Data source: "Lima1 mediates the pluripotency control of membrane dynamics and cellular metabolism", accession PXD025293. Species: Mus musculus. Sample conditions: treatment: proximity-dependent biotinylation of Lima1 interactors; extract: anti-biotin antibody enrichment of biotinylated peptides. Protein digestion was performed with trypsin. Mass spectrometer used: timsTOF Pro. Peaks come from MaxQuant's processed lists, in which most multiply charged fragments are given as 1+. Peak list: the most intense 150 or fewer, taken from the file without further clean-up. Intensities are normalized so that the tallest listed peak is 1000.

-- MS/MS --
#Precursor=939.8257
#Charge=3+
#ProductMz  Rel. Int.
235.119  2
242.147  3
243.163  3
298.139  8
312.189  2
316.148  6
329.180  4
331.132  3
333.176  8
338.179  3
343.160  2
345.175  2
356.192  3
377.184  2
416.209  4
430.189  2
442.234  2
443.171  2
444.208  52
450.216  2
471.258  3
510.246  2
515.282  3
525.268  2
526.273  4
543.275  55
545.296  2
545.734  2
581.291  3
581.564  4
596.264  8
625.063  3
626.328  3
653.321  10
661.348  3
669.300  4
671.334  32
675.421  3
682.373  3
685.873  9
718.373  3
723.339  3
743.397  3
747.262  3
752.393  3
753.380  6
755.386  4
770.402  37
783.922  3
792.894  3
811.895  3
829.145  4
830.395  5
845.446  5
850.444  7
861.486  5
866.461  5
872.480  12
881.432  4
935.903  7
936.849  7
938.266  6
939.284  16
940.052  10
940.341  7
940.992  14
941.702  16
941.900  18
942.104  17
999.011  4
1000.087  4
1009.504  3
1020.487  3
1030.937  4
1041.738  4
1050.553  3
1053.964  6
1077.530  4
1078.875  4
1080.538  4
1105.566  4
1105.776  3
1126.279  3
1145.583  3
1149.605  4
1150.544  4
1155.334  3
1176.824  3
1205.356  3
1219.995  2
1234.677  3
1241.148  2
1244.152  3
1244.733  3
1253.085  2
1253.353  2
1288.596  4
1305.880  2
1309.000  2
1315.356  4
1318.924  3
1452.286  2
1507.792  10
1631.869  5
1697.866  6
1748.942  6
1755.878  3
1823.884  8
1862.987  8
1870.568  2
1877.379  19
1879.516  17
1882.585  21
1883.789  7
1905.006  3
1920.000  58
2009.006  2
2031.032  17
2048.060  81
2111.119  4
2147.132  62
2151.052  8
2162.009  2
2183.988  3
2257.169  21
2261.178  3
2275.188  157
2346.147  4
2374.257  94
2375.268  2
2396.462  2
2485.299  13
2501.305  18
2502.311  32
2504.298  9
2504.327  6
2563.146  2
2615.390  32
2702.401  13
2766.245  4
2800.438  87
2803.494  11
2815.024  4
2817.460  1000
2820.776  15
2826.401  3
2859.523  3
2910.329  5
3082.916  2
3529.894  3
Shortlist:
#1 DSLQVQVQGNQIHHLGQLLLEEYR: 90%
Modified residues: none
Chemical formula: C123H197N37O39
Calculated mass: 2816.4569 Da
Mass error: -0.6 ppm
Share of listed intensity explained: 74%
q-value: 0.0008
Species: Mus musculus
Measured neutral mass: 2816.455 Da
Order taken from the database: D1-S2, Q11-I12, G16-L20, Y23-R24
Identified fragments:
y2 338.179
y4 596.264
y11++ 685.873
y12 1507.792
y14 1748.942
y15 1862.987
y16 1920.000
y17 2048.060
y18 2147.132
y19 2275.188
y20 2374.257
y21 2502.311
y22 2615.390
b3 316.148
b4 444.208
b5 543.275
b6 671.334
b7 770.402
b14++ 792.894
b15 1697.866
y14-NH3++ 866.461
y17-NH3 2031.032
y19-H2O 2257.169
y21-NH3 2485.299
b3-H2O 298.139
b5-H2O 525.268
b6-H2O 653.321
b7-H2O 752.393
b7-NH3 753.380
b8-NH3 881.432
a5 515.282
precursor 2817.460
int. SLQ 329.180
int. QVQ 356.192
y20 isotope 2375.268